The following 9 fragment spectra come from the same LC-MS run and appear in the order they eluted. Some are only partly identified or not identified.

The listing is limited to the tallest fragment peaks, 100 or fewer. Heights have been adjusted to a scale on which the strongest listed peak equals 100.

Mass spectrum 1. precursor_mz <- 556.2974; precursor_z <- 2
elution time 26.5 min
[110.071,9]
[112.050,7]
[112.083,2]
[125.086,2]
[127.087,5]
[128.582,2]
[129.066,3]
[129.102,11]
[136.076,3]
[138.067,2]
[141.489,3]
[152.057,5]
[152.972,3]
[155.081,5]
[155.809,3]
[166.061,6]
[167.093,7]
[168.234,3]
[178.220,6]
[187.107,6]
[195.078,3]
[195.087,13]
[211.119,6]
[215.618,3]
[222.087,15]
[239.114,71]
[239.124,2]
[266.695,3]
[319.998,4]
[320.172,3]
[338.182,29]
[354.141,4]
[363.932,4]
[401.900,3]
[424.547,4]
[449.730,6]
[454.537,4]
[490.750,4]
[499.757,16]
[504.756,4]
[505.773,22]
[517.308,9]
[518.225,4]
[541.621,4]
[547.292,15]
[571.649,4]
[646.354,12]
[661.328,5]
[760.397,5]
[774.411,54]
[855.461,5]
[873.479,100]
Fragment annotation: 517.308 [y4]; 646.354 [y5]; 774.411 [y6]; 873.479 [y7]; 505.773 [y8(2+)]; 239.114 [b2]; 338.182 [b3]; 490.750 [b8(2+)]; 855.461 [y7-18]; 320.172 [b3-18]; 211.119 [a2]; 547.292 [precursor-18(2+)]; 110.071 [H immonium]
Sequence: THVQEQTRI, 99%
Calculated mass: 1110.5782 Da
Intensity explained: 64%
Residues whose order the peaks leave open: Q6-R8

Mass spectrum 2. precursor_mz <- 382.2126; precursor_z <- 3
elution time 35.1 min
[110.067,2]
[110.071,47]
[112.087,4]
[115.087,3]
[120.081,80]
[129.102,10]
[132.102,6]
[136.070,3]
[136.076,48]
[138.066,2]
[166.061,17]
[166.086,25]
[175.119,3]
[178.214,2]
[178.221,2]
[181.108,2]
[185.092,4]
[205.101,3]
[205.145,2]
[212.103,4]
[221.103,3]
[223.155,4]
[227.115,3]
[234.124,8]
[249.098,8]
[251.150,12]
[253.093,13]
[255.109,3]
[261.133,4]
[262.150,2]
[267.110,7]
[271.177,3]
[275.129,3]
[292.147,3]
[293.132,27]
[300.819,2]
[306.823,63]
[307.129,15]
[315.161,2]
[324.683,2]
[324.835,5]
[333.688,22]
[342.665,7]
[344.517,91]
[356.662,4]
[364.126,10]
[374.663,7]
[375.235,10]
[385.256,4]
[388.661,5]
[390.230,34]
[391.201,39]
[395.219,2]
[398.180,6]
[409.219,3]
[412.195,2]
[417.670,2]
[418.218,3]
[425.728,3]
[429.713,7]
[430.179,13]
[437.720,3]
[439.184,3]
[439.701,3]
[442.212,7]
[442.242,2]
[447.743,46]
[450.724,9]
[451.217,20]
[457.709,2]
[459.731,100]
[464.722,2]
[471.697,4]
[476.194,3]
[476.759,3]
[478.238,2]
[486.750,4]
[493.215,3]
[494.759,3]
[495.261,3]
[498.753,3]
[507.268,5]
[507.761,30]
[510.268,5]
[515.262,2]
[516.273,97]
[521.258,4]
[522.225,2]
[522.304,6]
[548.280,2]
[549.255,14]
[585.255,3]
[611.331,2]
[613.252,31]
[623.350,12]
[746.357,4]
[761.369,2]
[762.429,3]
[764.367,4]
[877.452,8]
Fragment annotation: 132.102 [y1]; 138.066 [b2(2+)]; 516.273 [b4]; 507.268 [b8(2+)]; 498.753 [b8-17(2+)]; 110.071 [H immonium]
Sequence: HHQILQQQI, 25%

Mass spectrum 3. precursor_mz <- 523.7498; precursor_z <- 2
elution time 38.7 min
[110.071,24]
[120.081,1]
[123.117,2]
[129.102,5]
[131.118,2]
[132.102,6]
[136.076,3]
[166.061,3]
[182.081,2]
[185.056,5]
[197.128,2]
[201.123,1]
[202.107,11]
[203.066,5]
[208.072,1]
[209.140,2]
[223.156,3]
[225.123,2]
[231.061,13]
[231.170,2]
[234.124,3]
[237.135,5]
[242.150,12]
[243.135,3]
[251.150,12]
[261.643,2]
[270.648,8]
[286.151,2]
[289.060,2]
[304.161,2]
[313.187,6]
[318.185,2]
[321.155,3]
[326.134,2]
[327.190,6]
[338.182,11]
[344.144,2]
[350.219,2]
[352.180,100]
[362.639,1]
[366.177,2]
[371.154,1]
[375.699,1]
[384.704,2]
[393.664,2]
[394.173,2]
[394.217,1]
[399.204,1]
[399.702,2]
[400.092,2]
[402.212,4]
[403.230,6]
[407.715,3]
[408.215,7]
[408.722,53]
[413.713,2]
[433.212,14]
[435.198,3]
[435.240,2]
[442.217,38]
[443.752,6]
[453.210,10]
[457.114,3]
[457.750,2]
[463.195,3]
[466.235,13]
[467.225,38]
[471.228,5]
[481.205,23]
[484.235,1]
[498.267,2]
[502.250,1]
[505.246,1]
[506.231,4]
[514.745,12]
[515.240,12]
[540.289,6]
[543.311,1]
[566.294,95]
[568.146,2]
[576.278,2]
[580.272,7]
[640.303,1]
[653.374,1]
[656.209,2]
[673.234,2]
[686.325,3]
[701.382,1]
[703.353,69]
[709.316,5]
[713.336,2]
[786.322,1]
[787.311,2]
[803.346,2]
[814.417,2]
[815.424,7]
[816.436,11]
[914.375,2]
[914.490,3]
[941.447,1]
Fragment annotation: 182.081 [y1]; 338.182 [y2]; 467.225 [y3]; 566.294 [y4]; 703.353 [y5]; 352.180 [y5(2+)]; 816.436 [y6]; 408.722 [y6(2+)]; 466.235 [y7(2+)]; 231.061 [b2]; 344.144 [b3]; 481.205 [b4]; 580.272 [b5]; 709.316 [b6]; 433.212 [b7(2+)]; 321.155 [y2-17]; 686.325 [y5-17]; 326.134 [b3-18]; 463.195 [b4-18]; 203.066 [a2]; 453.210 [a4]; 514.745 [precursor-18(2+)]; 515.240 [precursor-17(2+)]; 209.140 [HV-28 internal]; 223.156 [LH-28 internal]; 237.135 [HV internal]; 251.150 [LH internal]; 286.151 [ER internal]; 350.219 [LHV internal]; 366.177 [DLH internal]; 110.071 [H immonium]; 136.076 [Y immonium]
Sequence: DDLHVERY, 99%
Calculated mass: 1045.4829 Da
Intensity explained: 70%
Residues whose order the peaks leave open: none

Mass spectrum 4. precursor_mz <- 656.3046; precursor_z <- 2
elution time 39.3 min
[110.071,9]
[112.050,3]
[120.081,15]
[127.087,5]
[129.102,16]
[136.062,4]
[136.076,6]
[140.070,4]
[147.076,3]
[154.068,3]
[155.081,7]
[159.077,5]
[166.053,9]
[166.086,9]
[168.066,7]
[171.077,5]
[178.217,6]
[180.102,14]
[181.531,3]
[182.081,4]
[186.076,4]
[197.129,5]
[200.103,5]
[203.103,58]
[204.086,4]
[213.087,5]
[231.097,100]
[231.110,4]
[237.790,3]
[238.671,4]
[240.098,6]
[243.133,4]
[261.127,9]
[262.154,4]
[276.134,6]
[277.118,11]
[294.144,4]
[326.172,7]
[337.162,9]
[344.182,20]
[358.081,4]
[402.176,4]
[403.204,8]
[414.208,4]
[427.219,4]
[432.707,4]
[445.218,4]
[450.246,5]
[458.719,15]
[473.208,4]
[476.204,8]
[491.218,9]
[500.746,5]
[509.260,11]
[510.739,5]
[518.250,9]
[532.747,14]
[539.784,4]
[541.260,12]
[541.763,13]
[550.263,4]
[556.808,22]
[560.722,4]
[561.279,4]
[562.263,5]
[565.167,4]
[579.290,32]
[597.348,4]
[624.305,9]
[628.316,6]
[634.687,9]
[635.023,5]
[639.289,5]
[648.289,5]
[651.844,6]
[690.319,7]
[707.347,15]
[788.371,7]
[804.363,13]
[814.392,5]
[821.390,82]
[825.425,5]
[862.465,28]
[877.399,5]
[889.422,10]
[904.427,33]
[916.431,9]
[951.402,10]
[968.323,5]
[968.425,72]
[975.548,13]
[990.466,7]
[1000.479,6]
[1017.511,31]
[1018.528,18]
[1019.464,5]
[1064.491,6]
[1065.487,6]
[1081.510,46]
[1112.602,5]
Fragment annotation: 166.086 [y1]; 294.144 [y2]; 579.290 [y4]; 707.347 [y5]; 821.390 [y6]; 968.425 [y7]; 1081.510 [y8]; 541.260 [y8(2+)]; 231.097 [b2]; 344.182 [b3]; 491.218 [b4]; 889.422 [b7]; 445.218 [b7(2+)]; 276.134 [y2-18]; 277.118 [y2-17]; 561.279 [y4-18]; 562.263 [y4-17]; 690.319 [y5-17]; 804.363 [y6-17]; 904.427 [y7-64]; 951.402 [y7-17]; 476.204 [y7-17(2+)]; 1017.511 [y8-64]; 1064.491 [y8-17]; 509.260 [y8-64(2+)]; 532.747 [y8-17(2+)]; 213.087 [b2-18]; 326.172 [b3-18]; 427.219 [b4-64]; 473.208 [b4-18]; 825.425 [b7-64]; 203.103 [a2]; 624.305 [precursor-64(2+)]; 243.133 [EI internal]; 261.127 [IM[Oxidation] internal]; 414.208 [QRE internal]; 120.081 [F immonium]; 541.763 [y8(2+) 13C]; 1065.487 [y8-17 13C]
Sequence: TEIM[Oxidation]NQREQF, 99%
Calculated mass: 1310.5925 Da
Intensity explained: 64%
Residues whose order the peaks leave open: T1-E2
Probably mixed in: AQHLGESTVRTI/2 at m/z 656.35, with 200.103 [b2]; 337.162 [b3]; 450.246 [b4]; 862.465 [y8]; 975.548 [y9]; 1112.602 [y10]

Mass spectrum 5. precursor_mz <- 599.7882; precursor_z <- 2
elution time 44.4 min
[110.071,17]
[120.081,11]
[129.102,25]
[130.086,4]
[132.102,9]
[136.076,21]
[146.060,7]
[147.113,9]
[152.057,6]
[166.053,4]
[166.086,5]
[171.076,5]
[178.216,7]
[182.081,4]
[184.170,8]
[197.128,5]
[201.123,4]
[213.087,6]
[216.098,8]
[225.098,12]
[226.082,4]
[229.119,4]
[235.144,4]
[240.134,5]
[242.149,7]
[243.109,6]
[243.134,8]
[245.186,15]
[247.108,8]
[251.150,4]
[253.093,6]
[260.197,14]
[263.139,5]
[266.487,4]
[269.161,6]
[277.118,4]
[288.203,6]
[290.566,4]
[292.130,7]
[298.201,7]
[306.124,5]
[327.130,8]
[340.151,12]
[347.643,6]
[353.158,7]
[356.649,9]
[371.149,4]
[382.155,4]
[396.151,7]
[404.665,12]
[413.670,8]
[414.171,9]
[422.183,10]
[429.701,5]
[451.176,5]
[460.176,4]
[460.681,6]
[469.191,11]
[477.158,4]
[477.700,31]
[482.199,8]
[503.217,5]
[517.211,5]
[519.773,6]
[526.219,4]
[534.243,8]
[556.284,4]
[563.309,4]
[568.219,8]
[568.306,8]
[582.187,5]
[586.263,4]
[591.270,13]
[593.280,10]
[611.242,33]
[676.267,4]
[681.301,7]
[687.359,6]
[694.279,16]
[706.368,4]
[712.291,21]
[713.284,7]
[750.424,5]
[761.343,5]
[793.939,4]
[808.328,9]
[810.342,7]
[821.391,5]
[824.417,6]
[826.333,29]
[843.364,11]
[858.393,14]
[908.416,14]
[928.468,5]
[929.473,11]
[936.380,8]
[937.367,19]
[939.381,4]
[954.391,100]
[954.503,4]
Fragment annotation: 132.102 [y1]; 245.186 [y2]; 225.098 [b2]; 353.158 [b3]; 482.199 [b4]; 611.242 [b5]; 306.124 [b5(2+)]; 712.291 [b6]; 356.649 [b6(2+)]; 826.333 [b7]; 413.670 [b7(2+)]; 954.391 [b8]; 477.700 [b8(2+)]; 534.243 [b9(2+)]; 694.279 [b6-18]; 347.643 [b6-18(2+)]; 808.328 [b7-18]; 404.665 [b7-18(2+)]; 936.380 [b8-18]; 937.367 [b8-17]; 469.191 [b8-17(2+)]; 591.270 [precursor-17(2+)]; 216.098 [TN internal]; 242.149 [QL internal]; 243.109 [NQ internal]; 110.071 [H immonium]
Sequence: SHQEETNQLL, 99%
Calculated mass: 1197.5626 Da
Intensity explained: 46%
Residues whose order the peaks leave open: S1-H2

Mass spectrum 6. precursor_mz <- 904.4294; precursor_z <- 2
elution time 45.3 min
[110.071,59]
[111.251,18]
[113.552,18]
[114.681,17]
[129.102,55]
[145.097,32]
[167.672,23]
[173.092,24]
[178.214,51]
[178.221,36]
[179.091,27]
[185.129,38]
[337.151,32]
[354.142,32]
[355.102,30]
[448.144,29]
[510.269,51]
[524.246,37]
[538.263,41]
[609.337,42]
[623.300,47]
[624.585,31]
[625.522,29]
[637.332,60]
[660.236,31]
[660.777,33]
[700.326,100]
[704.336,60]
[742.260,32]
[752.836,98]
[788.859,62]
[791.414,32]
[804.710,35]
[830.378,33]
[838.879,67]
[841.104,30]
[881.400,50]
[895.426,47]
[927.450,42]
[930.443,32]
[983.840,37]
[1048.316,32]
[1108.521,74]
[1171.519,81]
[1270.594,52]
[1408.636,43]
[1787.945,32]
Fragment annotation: 700.326 [y7]; 927.450 [y10]; 1171.519 [y12]; 1270.594 [y13]; 704.336 [y14(2+)]; 185.129 [b2]; 538.263 [b5]; 637.332 [b6]; 881.400 [b8]; 1108.521 [b11]; 623.300 [b12(2+)]; 752.836 [b15(2+)]; 838.879 [b17(2+)]; 510.269 [a5]; 609.337 [a6]; 895.426 [precursor-18(2+)]; 145.097 [AT-28 internal]; 173.092 [AT internal]; 354.142 [SEH internal]; 110.071 [H immonium]
Sequence: AISEHVEDAGVHSGDATL, 99%
Calculated mass: 1806.8384 Da
Intensity explained: 55%
Residues whose order the peaks leave open: A1-I2, S3-E4, E7-D8, A9-V11, S13-D15, A16-T17

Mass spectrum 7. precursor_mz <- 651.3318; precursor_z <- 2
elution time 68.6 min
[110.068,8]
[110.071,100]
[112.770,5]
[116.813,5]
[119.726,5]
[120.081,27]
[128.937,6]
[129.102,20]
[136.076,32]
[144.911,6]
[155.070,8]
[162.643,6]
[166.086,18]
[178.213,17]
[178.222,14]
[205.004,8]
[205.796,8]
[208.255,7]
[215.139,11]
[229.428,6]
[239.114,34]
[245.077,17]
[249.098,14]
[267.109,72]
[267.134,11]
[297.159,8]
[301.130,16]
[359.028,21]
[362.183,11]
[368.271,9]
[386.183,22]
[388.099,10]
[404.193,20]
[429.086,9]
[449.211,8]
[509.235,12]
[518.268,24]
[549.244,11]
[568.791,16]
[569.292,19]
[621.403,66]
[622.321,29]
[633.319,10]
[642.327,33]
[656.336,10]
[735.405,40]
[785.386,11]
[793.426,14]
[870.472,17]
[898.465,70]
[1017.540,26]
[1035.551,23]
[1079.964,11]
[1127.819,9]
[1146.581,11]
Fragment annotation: 166.086 [y1]; 267.134 [y2]; 404.193 [y3]; 793.426 [y6]; 1035.551 [y8]; 267.109 [b2]; 509.235 [b4]; 622.321 [b5]; 735.405 [b6]; 898.465 [b7]; 518.268 [b8(2+)]; 568.791 [b9(2+)]; 386.183 [y3-18]; 549.244 [y4-18]; 1017.540 [y8-18]; 1146.581 [y9-18]; 249.098 [b2-18]; 362.183 [b3-18]; 239.114 [a2]; 870.472 [a7]; 642.327 [precursor-18(2+)]; 301.130 [YH internal]; 110.071 [H immonium]; 120.081 [F immonium]; 136.076 [Y immonium]; 569.292 [b9(2+) 13C]
Sequence: HELELIYHTF, 99%
Calculated mass: 1300.6452 Da
Intensity explained: 68%
Residues whose order the peaks leave open: H1-E2, L3-E4

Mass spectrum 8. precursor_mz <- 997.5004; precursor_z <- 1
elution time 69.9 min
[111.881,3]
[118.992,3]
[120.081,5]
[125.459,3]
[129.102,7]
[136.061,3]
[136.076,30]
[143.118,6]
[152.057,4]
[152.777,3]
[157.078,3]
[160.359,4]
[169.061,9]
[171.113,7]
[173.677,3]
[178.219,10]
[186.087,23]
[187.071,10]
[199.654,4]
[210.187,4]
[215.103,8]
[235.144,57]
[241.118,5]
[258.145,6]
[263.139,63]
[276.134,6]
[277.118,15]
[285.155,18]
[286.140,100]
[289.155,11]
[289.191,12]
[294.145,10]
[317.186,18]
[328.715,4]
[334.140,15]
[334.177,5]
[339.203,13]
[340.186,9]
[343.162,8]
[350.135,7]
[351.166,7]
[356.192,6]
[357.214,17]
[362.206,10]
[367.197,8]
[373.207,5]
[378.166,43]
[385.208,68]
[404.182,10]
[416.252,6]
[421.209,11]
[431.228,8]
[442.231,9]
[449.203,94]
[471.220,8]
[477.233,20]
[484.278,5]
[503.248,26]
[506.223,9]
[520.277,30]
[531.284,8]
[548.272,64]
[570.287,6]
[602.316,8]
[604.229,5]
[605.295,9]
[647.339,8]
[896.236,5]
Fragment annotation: 294.145 [y2]; 351.166 [y3]; 263.139 [b2]; 362.206 [b3]; 477.233 [b4]; 548.272 [b5]; 647.339 [b6]; 276.134 [y2-18]; 235.144 [a2]; 520.277 [a5]; 285.155 [VGQ internal]; 286.140 [VDA internal]; 343.162 [DAVG internal]; 356.192 [AVGQ internal]; 378.166 [YVD internal]; 385.208 [VDAV internal]; 449.203 [YVDA internal]; 120.081 [F immonium]; 136.076 [Y immonium]
Sequence: VYVDAVGQF, 99%
Calculated mass: 996.4916 Da
Intensity explained: 62%
Residues whose order the peaks leave open: V1-Y2, Q8-F9

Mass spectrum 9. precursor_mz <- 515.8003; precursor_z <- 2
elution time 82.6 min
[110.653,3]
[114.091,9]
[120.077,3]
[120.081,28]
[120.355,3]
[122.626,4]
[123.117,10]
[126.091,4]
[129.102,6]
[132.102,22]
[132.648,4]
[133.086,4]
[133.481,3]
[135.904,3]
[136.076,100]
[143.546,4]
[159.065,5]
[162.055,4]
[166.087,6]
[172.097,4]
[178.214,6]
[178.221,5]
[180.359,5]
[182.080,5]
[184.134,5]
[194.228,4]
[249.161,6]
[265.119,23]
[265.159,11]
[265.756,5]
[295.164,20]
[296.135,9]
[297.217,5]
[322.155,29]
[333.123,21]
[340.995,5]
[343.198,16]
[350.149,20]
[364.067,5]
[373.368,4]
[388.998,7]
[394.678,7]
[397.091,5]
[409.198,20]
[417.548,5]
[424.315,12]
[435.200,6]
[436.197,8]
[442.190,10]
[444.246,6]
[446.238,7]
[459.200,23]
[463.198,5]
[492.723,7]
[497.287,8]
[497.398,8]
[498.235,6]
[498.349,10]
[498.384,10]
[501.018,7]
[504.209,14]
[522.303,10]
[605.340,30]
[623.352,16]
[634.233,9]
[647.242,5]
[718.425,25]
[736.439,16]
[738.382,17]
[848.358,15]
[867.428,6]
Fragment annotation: 132.102 [y1]; 295.164 [y2]; 296.135 [b3]; 522.303 [b5]; 623.352 [b6]; 736.439 [b7]; 114.091 [y1-18]; 605.340 [b6-18]; 718.425 [b7-18]; 136.076 [Y immonium]
Sequence: SHALLTLYI, 99%
Calculated mass: 1029.5859 Da
Intensity explained: 33%
Residues whose order the peaks leave open: S1-A3

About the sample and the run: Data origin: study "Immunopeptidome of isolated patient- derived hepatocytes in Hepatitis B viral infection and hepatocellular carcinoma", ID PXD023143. The biological source of the sample is Homo sapiens. HLA-I immunoprecipitation from isolated hepatocytes; peptides eluted with 0.15% TFA, 10 kDa filtered, C18/HLB desalted; nanoLC (50 cm C18, 2 h gradient) on Orbitrap Fusion Lumos, positive mode, DDA with HCD fragmentation. Recorded for this sample: extract: HLA-I bound peptides (immunoprecipitation). The samples were not digested with a protease. The spectra come from Orbitrap Fusion Lumos, and fragmentation was by HCD.